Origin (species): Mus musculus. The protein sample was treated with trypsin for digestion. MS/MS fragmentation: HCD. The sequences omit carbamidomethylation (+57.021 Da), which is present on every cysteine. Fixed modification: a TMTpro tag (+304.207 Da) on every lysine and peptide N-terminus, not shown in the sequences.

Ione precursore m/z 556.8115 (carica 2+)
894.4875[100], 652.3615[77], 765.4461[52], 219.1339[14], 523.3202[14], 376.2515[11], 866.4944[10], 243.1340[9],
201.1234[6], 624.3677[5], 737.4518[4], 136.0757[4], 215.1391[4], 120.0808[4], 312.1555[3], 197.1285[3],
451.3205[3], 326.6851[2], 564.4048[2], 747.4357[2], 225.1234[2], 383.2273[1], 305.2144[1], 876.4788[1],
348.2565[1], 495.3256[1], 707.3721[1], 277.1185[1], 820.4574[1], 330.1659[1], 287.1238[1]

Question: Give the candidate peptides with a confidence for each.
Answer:
* AFELELS, probability 98%

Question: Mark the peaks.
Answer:
| m/z | ion |
|---|---|
| 120.0808 | F immonium |
| 201.1234 | y2-H2O |
| 215.1391 | int(EL-CO) |
| 219.1339 | y2 |
| 225.1234 | int(EL-H2O) |
| 243.1340 | int(EL) |
| 277.1185 | int(FE) |
| 305.2144 | cleaved tag |
| 330.1659 | y3-H2O |
| 348.2565 | a1 |
| 376.2515 | b1 |
| 495.3256 | a2 |
| 523.3202 | b2 |
| 624.3677 | a3 |
| 652.3615 | b3 |
| 737.4518 | a4 |
| 747.4357 | b4-H2O |
| 765.4461 | b4 |
| 866.4944 | a5 |
| 876.4788 | b5-H2O |
| 894.4875 | b5 |